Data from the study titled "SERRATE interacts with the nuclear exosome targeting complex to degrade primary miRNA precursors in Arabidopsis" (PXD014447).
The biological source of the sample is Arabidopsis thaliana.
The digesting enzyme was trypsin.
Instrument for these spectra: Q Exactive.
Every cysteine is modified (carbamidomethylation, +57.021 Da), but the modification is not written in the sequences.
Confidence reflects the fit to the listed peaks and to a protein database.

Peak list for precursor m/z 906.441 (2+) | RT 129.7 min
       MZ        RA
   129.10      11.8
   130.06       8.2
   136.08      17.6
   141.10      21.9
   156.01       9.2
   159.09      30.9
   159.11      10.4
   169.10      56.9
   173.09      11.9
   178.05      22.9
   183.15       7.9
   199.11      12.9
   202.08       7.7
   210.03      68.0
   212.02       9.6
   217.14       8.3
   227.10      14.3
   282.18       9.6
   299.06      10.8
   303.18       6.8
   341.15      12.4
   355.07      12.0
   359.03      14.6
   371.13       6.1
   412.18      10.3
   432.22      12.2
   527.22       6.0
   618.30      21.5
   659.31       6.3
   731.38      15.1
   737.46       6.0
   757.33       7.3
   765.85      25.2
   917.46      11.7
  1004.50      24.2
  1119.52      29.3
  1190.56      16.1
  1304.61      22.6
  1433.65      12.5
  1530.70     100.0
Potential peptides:
1. APIPENADSWLWEQR, 99%
Molecular formula: C82H118N22O25 | Matched intensity: 64% | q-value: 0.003 | Precursor neutral mass: 1810.867 Da
Ions assigned: 141.10 [a2]; 159.09 [W immonium]; 169.10 [b2]; 199.11 [internal PE-CO]; 227.10 [internal PE]; 282.18 [b3]; 303.18 [y2]; 341.15 [internal PEN]; 432.22 [y3]; 618.30 [y4]; 731.38 [y5]; 757.33 [y12-NH3++]; 765.85 [y12++]; 917.46 [y6]; 1004.50 [y7]; 1119.52 [y8]; 1190.56 [y9]; 1304.61 [y10]; 1433.65 [y11]; 1530.70 [y12]